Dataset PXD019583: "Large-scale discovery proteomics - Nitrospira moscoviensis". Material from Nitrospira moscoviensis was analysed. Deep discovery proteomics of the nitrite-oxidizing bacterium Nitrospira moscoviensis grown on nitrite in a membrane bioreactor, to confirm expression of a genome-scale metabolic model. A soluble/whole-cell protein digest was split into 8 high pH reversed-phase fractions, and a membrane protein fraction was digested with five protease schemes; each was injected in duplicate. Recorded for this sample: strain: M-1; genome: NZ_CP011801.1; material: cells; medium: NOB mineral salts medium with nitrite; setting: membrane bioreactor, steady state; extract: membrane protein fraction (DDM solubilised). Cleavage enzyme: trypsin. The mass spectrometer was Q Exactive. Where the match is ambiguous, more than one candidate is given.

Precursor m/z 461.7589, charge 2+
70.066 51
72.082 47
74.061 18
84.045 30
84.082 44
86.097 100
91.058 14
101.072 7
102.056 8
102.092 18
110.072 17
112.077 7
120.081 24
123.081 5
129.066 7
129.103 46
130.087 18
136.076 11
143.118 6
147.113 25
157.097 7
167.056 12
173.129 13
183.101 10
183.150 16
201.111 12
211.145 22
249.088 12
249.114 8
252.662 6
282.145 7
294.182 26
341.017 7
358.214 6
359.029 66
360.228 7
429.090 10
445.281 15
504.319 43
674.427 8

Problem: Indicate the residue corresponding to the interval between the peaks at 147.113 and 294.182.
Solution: The distance between the peaks is 147.069, which fits the residue mass of phenylalanine (F), 147.068.

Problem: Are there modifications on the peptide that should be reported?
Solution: Yes. The peptide carries the following: oxidation on M1.

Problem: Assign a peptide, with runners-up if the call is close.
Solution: M[Oxidation]TGIPLFK, 98%

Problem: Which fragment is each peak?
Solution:
86.097 → immonium L/I
70.066 → immonium P
129.103 → y(1)-18
84.082 → immonium K-17
504.319 → y(4)
294.182 → y(2)
147.113 → y(1)
120.081 → immonium F
74.061 → immonium T
130.087 → y(1)-17
249.088 → b(2)
674.427 → y(6)
358.214 → PLF internal
252.662 → y(4)^2

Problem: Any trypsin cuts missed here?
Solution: None were missed.

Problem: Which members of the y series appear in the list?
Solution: y1, y2, y4 and y6.